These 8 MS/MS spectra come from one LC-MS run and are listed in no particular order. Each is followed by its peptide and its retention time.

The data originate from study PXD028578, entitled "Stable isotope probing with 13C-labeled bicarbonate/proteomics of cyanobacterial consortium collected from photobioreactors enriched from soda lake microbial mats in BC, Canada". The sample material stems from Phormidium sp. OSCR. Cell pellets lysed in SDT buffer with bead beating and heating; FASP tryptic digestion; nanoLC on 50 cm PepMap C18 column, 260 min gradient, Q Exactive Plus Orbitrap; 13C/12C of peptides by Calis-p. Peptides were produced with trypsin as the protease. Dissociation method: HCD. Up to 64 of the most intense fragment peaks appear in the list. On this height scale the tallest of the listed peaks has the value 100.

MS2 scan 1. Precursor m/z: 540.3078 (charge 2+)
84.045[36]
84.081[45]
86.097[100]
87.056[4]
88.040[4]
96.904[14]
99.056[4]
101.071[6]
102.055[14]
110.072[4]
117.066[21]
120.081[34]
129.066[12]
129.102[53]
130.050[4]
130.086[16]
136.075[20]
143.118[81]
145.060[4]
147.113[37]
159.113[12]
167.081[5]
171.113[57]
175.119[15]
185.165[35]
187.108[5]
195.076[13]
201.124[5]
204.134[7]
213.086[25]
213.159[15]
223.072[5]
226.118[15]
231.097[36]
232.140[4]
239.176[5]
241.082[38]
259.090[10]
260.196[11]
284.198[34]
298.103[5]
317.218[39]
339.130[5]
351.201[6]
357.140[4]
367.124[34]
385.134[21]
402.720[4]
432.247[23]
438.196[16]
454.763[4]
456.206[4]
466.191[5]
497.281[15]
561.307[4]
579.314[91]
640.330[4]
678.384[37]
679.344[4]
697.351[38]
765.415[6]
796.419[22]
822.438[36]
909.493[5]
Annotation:
y1 147.113
y2 204.134
y3 351.201
y6 640.330
y7 697.351
y8 796.419
b2 171.113
b3 284.198
y1-H2O 129.102
y1-NH3 130.086
y2-NH3 187.108
y7-H2O 679.344
a2 143.118
Imm-K-NH3 84.081
Imm-L/I 86.097
Imm-F 120.081
Sequences that fit: {"AVLVGTTSFGK": "99%"}
Retention time: 104.8 min

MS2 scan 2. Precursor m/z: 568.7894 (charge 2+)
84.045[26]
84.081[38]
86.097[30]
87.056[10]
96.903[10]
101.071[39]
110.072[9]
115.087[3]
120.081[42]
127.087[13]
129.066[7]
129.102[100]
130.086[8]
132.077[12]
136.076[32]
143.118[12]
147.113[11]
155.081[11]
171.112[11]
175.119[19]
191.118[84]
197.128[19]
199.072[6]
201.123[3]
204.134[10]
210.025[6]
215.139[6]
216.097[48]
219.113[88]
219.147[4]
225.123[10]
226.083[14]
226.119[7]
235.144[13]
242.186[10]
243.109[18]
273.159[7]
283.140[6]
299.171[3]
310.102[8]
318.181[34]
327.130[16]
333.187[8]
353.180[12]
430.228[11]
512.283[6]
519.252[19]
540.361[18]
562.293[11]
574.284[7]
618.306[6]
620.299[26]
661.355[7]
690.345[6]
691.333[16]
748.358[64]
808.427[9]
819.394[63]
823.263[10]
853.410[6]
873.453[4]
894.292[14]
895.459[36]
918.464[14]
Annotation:
y1 175.119
y3 333.187
y5 519.252
y6 620.299
y7 691.333
y8 748.358
y9 819.394
y10 918.464
b2 219.113
b3 318.181
a2 191.118
VAGA internal 299.171
Imm-E-H2O 84.045
Imm-F 120.081
Sequences that fit: {"AFVAGATGETGR": "99%"}
Retention time: 65.6 min

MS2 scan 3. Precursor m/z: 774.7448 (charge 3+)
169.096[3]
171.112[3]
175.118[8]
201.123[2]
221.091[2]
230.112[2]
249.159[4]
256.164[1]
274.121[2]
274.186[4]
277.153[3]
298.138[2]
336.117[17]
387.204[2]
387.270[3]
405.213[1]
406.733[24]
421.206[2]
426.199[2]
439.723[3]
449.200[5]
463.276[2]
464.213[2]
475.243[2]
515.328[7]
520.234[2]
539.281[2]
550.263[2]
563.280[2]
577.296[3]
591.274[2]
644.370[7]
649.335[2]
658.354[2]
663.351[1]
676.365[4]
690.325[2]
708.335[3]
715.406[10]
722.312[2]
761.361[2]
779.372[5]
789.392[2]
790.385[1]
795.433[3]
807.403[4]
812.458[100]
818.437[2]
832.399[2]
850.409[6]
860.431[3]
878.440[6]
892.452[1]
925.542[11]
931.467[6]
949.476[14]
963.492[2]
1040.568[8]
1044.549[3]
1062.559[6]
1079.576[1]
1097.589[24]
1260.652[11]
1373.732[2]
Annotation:
y1 175.118
y2 274.186
y3 387.270
y4 515.328
y5 644.370
y6 715.406
y7 812.458
y7(2+) 406.733
y8 925.542
y8(2+) 463.276
y9 1040.568
y10 1097.589
y11 1260.652
y12 1373.732
b2 171.112
b5 563.280
b6 676.365
b7 807.403
b8 878.440
b9 949.476
b10 1062.559
y7-NH3 795.433
y10-H2O 1079.576
b6-H2O 658.354
b7-H2O 789.392
b8-H2O 860.431
b9-H2O 931.467
b10-H2O 1044.549
PA internal 169.096
YG internal 221.091
TQ internal 230.112
YL-CO internal 249.159
AAL internal 256.164
MAA internal 274.121
YL internal 277.153
PAE internal 298.138
YGD internal 336.117
LMAA internal 387.204
QYL internal 405.213
PAEQ internal 426.199
LYGD internal 449.200
ATQY internal 464.213
PAEQL internal 539.281
Sequences that fit: {"VATQYLMAALYGDLPAEQLVR": "99%"}
Retention time: 224.1 min

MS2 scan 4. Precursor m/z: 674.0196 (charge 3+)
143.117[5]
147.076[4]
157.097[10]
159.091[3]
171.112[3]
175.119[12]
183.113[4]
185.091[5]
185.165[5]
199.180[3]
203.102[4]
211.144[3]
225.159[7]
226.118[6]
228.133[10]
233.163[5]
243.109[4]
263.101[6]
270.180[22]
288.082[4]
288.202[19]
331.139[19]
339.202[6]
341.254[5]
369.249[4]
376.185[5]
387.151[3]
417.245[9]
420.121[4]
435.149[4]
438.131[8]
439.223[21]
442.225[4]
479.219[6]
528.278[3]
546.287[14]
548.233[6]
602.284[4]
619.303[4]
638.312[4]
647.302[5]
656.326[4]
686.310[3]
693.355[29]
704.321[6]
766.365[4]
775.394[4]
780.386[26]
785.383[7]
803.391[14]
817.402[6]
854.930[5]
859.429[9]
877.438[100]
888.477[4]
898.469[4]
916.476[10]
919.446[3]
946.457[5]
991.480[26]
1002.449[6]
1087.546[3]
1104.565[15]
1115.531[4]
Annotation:
y1 175.119
y2 288.202
y3 417.245
y4 546.287
y5 693.355
y6 780.386
y7 877.438
y7(2+) 439.223
y8 991.480
y9 1104.565
b2 157.097
b3 270.180
b4 369.249
b7 656.326
b8 803.391
b9 916.476
y4-H2O 528.278
y7-H2O 859.429
y9-NH3 1087.546
y14-H2O(2+) 817.402
b7-H2O 638.312
b8-H2O 785.383
b9-H2O 898.469
a4 341.254
a8 775.394
a9 888.477
GL-CO internal 143.117
GL internal 171.112
PS internal 185.091
LN internal 228.133
DF internal 263.101
GDD internal 288.082
DFI internal 376.185
VGDD internal 387.151
GDDF internal 435.149
Sequences that fit: {"VGLVGDDFILNPSFEEIR": "99%"}
Retention time: 211.5 min

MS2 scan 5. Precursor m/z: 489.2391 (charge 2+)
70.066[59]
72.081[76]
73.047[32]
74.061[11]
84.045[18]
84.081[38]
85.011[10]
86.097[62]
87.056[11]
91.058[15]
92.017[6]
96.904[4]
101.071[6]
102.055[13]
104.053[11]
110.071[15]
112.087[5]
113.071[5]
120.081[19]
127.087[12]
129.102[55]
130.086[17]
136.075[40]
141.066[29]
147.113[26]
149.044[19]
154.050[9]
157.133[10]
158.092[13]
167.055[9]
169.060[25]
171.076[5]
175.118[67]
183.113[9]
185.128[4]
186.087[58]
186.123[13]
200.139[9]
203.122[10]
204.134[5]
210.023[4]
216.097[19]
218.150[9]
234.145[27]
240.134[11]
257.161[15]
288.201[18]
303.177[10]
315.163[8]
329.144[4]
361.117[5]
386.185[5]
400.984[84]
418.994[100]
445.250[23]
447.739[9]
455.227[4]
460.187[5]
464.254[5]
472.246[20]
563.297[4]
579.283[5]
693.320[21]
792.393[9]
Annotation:
y1 147.113
y2 234.145
y4 464.254
y5 579.283
y6 693.320
y7 792.393
b2 186.087
y1-H2O 129.102
y1-NH3 130.086
b2-NH3 169.060
a2 158.092
a3 257.161
VND internal 329.144
NDM internal 361.117
VNDM internal 460.187
Imm-V 72.081
Imm-K-NH3 84.081
Imm-N 87.056
Imm-M 104.053
Sequences that fit: {"ANVNDMVSK": "99%"}
Retention time: 54.7 min

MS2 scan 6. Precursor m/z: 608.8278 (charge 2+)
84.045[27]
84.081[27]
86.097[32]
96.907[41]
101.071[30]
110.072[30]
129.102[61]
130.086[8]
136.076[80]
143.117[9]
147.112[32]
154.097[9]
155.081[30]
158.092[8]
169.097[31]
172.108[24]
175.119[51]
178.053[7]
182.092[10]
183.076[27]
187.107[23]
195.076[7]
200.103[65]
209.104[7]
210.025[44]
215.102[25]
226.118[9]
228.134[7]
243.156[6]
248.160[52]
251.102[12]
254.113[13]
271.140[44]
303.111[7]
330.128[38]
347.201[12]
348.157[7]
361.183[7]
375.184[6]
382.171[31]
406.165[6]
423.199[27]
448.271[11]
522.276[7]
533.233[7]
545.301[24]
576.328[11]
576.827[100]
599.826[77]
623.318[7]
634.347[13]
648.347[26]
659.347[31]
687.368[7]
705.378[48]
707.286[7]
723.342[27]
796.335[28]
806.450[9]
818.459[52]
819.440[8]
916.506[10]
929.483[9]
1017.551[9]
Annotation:
y1 147.112
y2 248.160
y4 448.271
y5 576.328
y6 705.378
y7 818.459
y9 1017.551
b2 200.103
b3 271.140
y1-H2O 129.102
y1-NH3 130.086
y6-H2O 687.368
y8-NH3 929.483
b2-H2O 182.092
b2-NH3 183.076
b3-NH3 254.113
b4-NH3 382.171
b6-H2O 623.318
a1 101.071
a2 172.108
precursor-H2O(2+) 599.826
Imm-E-H2O 84.045
Imm-K-NH3 84.081
Imm-L/I 86.097
Sequences that fit: {"QAAQLEQTVTK": "99%"}
Retention time: 60.4 min

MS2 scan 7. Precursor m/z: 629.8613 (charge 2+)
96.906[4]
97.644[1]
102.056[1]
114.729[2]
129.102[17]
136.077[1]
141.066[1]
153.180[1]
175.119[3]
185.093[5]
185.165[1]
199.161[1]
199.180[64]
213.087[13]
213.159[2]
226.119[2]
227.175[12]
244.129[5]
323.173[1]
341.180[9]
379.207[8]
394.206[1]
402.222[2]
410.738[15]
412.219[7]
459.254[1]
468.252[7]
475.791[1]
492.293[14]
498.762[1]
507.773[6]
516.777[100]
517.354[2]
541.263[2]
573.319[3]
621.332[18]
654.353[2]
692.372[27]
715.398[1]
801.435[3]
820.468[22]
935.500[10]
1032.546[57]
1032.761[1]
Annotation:
y1 175.119
y3 379.207
y4 492.293
y5 621.332
y6 692.372
y7 820.468
y7(2+) 410.738
y8 935.500
y8(2+) 468.252
y9 1032.546
y9(2+) 516.777
y10(2+) 573.319
b2 227.175
y7-NH3(2+) 402.222
y9-H2O(2+) 507.773
a2 199.180
PD-CO internal 185.093
PD internal 213.087
DK internal 244.129
PDK internal 341.180
PDKA internal 412.219
PDKAE internal 541.263
Imm-E 102.056
Sequences that fit: {"LIPDKAELGFR": "99%"}
Retention time: 108.1 min

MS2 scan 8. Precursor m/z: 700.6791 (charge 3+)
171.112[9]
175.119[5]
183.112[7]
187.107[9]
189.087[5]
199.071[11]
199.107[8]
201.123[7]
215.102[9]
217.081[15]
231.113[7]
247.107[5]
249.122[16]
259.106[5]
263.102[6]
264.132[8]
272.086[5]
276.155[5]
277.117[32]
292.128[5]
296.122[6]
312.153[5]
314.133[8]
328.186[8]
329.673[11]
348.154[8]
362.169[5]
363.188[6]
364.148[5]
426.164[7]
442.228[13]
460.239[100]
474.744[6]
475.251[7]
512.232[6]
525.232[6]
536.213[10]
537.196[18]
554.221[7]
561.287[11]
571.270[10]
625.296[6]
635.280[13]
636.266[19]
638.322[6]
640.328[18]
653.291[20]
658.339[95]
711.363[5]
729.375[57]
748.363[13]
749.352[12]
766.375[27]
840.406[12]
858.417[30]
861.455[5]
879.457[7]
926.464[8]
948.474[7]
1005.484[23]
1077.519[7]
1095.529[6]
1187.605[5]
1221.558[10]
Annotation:
y2 276.155
y3 363.188
y4 460.239
y5 561.287
y6 658.339
y6(2+) 329.673
y7 729.375
y8 858.417
y9 1005.484
y11 1221.558
b2 292.128
b4 554.221
b5 653.291
b6 766.375
b7 879.457
b9 1095.529
y4-H2O 442.228
y6-H2O 640.328
y7-H2O 711.363
y8-H2O 840.406
b4-H2O 536.213
b4-NH3 537.196
b5-H2O 635.280
b5-NH3 636.266
b6-H2O 748.363
b6-NH3 749.352
b7-H2O 861.455
b8-H2O 948.474
b9-H2O 1077.519
a2 264.132
a5 625.296
PT-CO internal 171.112
LS-H2O internal 183.112
DV-CO internal 187.107
SE-CO internal 189.087
SE-H2O internal 199.071
PT internal 199.107
LS internal 201.123
DV internal 215.102
SE internal 217.081
EF-CO internal 249.122
EF-H2O internal 259.106
FD internal 263.102
EF internal 277.117
PSE-H2O internal 296.122
PSE internal 314.133
DVL internal 328.186
FEA internal 348.154
FDV internal 362.169
SEF internal 364.148
YFD internal 426.164
FDVL internal 475.251
PTPSE internal 512.232
YFDV internal 525.232
Sequences that fit: {"QYFDVLLSEFEAPTPSEK": "99%"}
Retention time: 213.4 min